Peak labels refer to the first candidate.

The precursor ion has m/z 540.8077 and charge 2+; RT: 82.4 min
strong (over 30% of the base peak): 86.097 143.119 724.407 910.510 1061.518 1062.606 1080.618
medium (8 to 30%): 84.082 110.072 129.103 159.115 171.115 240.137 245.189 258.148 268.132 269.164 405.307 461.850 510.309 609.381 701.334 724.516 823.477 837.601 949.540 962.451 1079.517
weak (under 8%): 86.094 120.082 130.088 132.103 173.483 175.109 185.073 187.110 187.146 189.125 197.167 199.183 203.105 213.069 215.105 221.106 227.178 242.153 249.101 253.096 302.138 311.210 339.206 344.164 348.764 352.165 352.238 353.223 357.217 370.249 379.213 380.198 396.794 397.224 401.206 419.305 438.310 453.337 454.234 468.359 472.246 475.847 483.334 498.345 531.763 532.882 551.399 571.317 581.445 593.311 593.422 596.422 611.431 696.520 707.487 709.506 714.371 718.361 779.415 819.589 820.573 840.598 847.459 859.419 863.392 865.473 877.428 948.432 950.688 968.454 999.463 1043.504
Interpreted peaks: 132.103 y1; 269.164 y2; 397.224 y3; 510.309 y4; 609.381 y5; 724.407 y6; 823.477 y7; 910.510 y8; 171.115 b2; 258.148 b3; 357.217 b4; 472.246 b5; 571.317 b6; 379.213 y3-18; 380.198 y3-17; 240.137 b3-18; 339.206 b4-18; 454.234 b5-18; 143.119 a2; 1080.618 precursor; 302.138 internal-SVD; 401.206 internal-SVDV; 86.097 imm(L/I); 110.072 imm(H)
Peptide matches:
#1 GLSVDVLQHL (prob. 99%)
Formula: C48H81N13O15; Theoretical neutral mass: 1079.5975 Da; Organism: Homo sapiens; Measured neutral mass: 1079.601 Da; Residues whose order the peaks leave open: G1-L2

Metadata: Species: Homo sapiens. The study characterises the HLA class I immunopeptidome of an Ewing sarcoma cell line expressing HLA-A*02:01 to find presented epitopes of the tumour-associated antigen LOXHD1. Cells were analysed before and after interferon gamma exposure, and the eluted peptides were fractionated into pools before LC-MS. Sample conditions: run type: fraction series; strain: SK-N-MC expressing HLA-A*02:01; material: cells; health: Ewing sarcoma; treatment: untreated; extract: HLA class I peptides (bb7.2 immunoprecipitation); fraction: 2. The workflow contained no protease digestion step. Instrument for these spectra: Orbitrap Fusion.